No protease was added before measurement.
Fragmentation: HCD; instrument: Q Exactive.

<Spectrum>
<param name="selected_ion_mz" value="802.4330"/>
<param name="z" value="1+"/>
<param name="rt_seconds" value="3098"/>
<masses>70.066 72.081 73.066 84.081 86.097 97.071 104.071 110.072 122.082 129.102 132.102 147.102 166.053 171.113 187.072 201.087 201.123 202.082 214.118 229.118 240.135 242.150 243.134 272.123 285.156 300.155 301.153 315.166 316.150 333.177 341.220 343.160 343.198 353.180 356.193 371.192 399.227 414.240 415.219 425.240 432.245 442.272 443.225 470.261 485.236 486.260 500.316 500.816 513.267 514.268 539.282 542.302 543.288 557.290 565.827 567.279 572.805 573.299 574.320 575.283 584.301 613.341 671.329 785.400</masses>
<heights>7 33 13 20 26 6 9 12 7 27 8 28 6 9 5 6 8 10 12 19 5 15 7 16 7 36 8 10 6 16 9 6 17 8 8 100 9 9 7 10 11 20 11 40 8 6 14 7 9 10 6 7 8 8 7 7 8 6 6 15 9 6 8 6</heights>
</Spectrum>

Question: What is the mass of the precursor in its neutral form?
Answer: 801.426 Da [(m/z − 1.00728) × 1].

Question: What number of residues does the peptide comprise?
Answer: A total of 8 residues.

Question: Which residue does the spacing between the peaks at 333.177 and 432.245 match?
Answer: The match is valine (V): gap 99.068, residue mass 99.068.

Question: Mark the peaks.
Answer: 132.10: y1 +L; 333.18: y3 +NS; 432.25: y4 +V; 574.32: y6 +AA; 229.12: b2 +VE; 300.16: b3 +A; 371.19: b4 +A; 470.26: b5 +V; 584.30: b6 +N; 671.33: b7 +S; 315.17: y3-18; 415.22: y4-17; 486.26: y5-17; 557.29: y6-17; 353.18: b4-18; 567.28: b6-17; 201.12: a2; 343.20: a4; 785.40: precursor-17; 171.11: int(AV); 201.09: int(EA); 202.08: int(NS); 214.12: int(VN); 242.15: int(AAV); 272.12: int(EAA); 285.16: int(AVN); 301.15: int(VNS); 356.19: int(AAVN); 72.08: imm V; 86.10: imm L/I

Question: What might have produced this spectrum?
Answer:
  VEAAVNSL (prob. 98%)

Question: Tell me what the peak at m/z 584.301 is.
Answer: Ion: b6. m/z: 584.301. Corresponds to the first 6 residues (VEAAVN), charge 1+.

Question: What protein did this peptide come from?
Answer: Ferritin light chain (FTL, P02792), residues 13 to 20.